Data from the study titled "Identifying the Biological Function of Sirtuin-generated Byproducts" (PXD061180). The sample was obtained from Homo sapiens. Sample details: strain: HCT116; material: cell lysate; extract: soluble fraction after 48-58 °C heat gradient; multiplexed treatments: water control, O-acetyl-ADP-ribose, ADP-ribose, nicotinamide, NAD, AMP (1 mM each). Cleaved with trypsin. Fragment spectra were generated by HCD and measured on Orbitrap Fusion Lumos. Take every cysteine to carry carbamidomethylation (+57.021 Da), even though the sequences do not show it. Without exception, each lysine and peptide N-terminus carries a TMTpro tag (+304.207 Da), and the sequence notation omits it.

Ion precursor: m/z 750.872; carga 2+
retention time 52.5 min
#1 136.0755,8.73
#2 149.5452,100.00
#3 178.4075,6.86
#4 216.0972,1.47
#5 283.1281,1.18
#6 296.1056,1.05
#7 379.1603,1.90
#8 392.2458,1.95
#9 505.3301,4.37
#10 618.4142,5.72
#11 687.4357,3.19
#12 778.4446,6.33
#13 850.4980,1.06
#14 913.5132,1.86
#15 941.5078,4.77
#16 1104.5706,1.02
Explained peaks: 283.1281: y2, 392.2458: b1, 505.3301: b2, 618.4142: b3, 778.4446: b4, 941.5078: b5, 1104.5706: b6, 379.1603: y3-H2O, 913.5132: a5, 136.0755: imm Y
ID: SIICYYNTY (prob. 0.99)
Intensity explained: 25%; Cleavages seen: 7 of 8; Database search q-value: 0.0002; Species: Homo sapiens; Precursor neutral mass: 1499.729 Da; Residues the ladder does not order: T8-Y9